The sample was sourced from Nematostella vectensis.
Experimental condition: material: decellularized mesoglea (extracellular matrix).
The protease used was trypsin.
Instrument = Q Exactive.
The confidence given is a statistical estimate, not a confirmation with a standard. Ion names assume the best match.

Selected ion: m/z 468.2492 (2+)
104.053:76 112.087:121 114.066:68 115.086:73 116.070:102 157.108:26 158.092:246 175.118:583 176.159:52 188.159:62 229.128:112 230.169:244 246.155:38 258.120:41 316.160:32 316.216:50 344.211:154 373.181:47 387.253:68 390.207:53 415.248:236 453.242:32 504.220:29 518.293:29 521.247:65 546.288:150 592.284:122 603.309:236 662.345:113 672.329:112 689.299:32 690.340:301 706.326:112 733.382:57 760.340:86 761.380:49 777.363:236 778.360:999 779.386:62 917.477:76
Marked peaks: y1 at 175.118, y2 at 246.155, y4 at 390.207, y5 at 521.247, y6 at 592.284, b1 at 344.211, b2 at 415.248, b3 at 546.288, b4 at 603.309, b5 at 690.340, b6 at 761.380, y1-H2O at 157.108, y1-NH3 at 158.092, y2-NH3 at 229.128, y3-NH3 at 316.160, y4-NH3 at 373.181, y5-NH3 at 504.220, b5-H2O at 672.329, a1 at 316.216, a2 at 387.253, a3 at 518.293, a5 at 662.345, a6 at 733.382, imm. M at 104.053, imm. R-NH3 at 112.087, intact tag at 230.169
What it could be:
  [+229.1629]-NAMGSAR: near certain, 99%
Calculated mass: 934.4857 Da; Intensity explained: 62%; Backbone bonds with an ion: 6 of 6; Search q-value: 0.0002; From protein: Uncharacterized protein (NEMVEDRAFT_v1g213259, A7SJL2); Protein's organism: Nematostella vectensis; Observed mass: 934.484 Da; Residues whose order the peaks leave open: none